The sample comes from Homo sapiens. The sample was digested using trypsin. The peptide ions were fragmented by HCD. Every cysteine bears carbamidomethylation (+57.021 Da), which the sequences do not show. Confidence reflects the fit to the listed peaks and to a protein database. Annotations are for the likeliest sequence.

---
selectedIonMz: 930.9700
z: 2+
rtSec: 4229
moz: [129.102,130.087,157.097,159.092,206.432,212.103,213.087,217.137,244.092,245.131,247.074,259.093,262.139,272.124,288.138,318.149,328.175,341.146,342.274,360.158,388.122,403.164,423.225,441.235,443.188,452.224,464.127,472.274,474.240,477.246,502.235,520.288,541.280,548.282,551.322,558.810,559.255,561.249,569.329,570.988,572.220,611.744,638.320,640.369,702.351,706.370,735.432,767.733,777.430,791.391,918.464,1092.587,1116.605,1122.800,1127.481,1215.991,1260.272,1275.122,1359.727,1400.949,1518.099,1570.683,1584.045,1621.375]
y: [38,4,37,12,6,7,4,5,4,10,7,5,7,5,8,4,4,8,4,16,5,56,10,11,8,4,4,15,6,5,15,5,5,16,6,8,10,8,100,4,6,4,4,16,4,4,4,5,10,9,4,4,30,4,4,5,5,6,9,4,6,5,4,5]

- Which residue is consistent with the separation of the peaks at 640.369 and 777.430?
  A difference of 137.061 is observed; it matches histidine (H), residue mass 137.059.

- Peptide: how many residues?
  Length: 16 residues.

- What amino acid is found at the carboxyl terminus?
  K (lysine).

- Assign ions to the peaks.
  y(2) +DK = 262.139; y(4) +PL = 472.274; y(5) +P = 569.329; y(6) +A = 640.369; y(7) +H = 777.430; y(10) +PEL = 1116.605; y(10)^2 = 558.810; y(12) +GW = 1359.727; b(1) +[Carbamyl]-I = 157.097; b(2) +M = 288.138; b(3) +D = 403.164; b(4) +V = 502.235; b(5) +G = 559.255; y(1)-NH3 = 130.087; y(5)-H2O = 551.322; b(14)-H2O^2 = 791.391; a(1) = 129.102; a(4) = 474.240; MD internal = 247.074; DVG internal = 272.124; PPLD internal = 423.225; PELH internal = 477.246; PELHA internal = 548.282; immonium W = 159.092

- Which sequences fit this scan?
  [Carbamyl]-IMDVGWPELHAPPLDK, probability 0.99

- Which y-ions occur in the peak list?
  y2, y4, y5, y6, y7, y10 and y12.

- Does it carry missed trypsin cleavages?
  The peptide contains none.

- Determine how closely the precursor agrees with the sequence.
  Calculated m/z 930.9693 implies an error of +0.8 ppm.